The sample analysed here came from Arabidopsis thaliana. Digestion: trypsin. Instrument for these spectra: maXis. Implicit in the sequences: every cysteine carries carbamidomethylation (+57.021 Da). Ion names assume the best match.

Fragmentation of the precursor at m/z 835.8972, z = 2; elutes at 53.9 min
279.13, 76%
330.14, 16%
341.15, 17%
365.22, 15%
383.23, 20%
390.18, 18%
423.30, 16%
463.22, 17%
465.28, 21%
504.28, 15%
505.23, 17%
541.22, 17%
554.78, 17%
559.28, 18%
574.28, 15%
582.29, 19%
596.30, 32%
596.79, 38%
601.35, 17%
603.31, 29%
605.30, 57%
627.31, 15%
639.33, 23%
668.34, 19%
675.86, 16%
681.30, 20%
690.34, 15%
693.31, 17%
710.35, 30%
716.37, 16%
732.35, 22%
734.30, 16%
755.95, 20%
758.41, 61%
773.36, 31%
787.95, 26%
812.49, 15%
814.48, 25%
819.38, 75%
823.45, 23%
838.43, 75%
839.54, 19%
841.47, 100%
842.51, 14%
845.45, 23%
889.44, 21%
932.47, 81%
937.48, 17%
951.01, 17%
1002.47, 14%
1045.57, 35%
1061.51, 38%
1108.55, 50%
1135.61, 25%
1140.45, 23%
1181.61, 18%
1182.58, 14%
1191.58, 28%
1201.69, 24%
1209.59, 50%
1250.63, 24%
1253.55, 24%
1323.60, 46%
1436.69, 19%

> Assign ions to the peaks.
b4 at 463.22 | y5 at 603.31 | y6 at 732.35 | y7 at 819.38 | y8 at 932.47 | y9 at 1061.51 | y11 at 1323.60 | y12 at 1436.69

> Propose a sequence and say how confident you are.
AYIDFEISEGELER 99%